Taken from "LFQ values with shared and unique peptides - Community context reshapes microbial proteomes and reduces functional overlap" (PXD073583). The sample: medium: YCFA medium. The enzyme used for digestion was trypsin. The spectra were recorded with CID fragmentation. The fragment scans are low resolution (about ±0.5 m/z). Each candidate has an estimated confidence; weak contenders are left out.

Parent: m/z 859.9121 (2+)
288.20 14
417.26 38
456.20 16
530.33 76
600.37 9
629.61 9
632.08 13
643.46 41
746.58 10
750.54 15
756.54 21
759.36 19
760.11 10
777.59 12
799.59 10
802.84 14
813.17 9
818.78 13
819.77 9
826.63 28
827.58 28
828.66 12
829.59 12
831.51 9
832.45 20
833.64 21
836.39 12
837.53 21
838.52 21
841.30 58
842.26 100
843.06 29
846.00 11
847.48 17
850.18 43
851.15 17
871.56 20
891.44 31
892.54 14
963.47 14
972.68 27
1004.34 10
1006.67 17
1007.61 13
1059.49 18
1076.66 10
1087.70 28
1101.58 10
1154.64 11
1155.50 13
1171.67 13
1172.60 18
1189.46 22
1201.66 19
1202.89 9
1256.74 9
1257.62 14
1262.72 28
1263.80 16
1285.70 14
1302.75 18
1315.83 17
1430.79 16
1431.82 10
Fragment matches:
288.20: y2
417.26: y3
530.33: y4
643.46: y5
756.54: y6
871.56: y7
972.68: y8
1087.70: y9
1201.66: y10
1315.83: y11
1430.79: y12
963.47: b9
1189.46: b11
1302.75: b12
1059.49: b10-NH3
1172.60: b11-NH3
1431.82: y12 M+1
Proposed peptides:
1) NSSDNNDTDLIIELR, probability 99%
Mods: none
Chemical formula: C69H115N21O30
Calculated monoisotopic mass: 1717.8119 Da
Intensity explained: 33%
Backbone bonds with an ion: 11 of 14
Measured neutral mass: 1717.810 Da
Residues the ladder does not order: N1-S3, L14-R15